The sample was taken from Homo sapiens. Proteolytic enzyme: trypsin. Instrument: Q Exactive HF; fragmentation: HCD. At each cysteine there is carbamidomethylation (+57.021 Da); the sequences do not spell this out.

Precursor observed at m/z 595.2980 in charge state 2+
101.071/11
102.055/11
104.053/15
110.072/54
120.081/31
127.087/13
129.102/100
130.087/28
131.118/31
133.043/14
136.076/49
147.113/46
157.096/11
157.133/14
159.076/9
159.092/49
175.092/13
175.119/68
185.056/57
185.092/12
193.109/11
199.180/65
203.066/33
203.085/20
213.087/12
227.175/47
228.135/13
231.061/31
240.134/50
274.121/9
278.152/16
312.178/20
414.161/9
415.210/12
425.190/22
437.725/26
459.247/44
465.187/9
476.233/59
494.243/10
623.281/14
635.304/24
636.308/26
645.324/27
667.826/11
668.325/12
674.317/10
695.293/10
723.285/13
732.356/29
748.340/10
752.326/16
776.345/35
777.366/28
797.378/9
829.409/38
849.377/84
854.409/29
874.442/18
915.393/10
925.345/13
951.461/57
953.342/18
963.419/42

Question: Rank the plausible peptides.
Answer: LLNPEEMTSR
Probability: 99%

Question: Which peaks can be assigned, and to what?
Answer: immonium E 102.055; immonium M 104.053; y1+ 175.119; a2+ 199.180; b2+ 227.175; y7++ 425.190; y4-H2O+ 476.233; y4+ 494.243; y5+ 623.281; y6+ 752.326; y7+ 849.377; y8+ 963.419
Looks chimeric with: DDGCYRGEPSWFHR [z=3] - b2+ 231.061; y2+ 312.178; y3+ 459.247; y4+ 645.324; y5+ 732.356; y6+ 829.409; b8+ 953.342